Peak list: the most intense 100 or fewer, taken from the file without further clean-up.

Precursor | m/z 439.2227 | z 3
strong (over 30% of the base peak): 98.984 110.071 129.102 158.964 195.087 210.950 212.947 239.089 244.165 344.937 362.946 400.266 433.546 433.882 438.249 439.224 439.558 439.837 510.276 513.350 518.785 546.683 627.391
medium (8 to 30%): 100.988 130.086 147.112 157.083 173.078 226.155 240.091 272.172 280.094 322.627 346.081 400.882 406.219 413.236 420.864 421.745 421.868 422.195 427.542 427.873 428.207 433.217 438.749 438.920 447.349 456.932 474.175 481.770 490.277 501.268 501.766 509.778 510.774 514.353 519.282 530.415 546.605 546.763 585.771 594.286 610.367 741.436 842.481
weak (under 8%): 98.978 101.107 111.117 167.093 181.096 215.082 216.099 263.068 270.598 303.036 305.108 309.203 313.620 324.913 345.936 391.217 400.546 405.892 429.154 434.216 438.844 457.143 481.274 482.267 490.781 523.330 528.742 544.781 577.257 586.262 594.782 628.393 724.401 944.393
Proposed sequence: KC(+47.98)GHTNNLRPK [0.90]
Formula: C52H90N20O18S | Calculated monoisotopic mass: 1314.6463 Da | Matched intensity: 47% | Bonds covered: 10 of 10 | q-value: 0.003 | Organism: Homo sapiens | Order not fixed by the main ion series: none
Identified fragments:
a1	101.11
immonium H	110.07
y1-H2O	129.10
y1-NH3	130.09
y1	147.11
y2-H2O	226.16
y2	244.17
b2-NH3	263.07
b2	280.09
int C(+47.98)GH	346.08
y3	400.27
y7-NH3++	413.24
y7++	421.75
prec-H2O+++	433.22
prec-NH3+++	433.55
prec-NH3+++ iso1	433.88
prec-NH3+++ iso2	434.22
prec+++	439.22
prec+++ iso1	439.56
b4-NH3	457.14
b4	474.18
y8-H2O++	481.27
y8++	490.28
y8++ iso1	490.78
y9-H2O++	509.78
y9-NH3++	510.28
y9-NH3++ iso1	510.77
y4	513.35
y4 iso1	514.35
y9++	518.79
y9++ iso1	519.28
y10-NH3++	585.77
y10++	594.29
y10++ iso1	594.78
y5-NH3	610.37
y5	627.39
y5 iso1	628.39
y6-NH3	724.40
y6	741.44
y7	842.48

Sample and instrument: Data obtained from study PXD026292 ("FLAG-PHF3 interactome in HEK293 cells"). The sample was obtained from Homo sapiens. The sample: strain: HEK293T; material: cells (anti-FLAG immunoprecipitate); time: 48 h after transfection. The proteins had been digested by trypsin. Tandem mass spectra were obtained on Q Exactive by means of HCD fragmentation.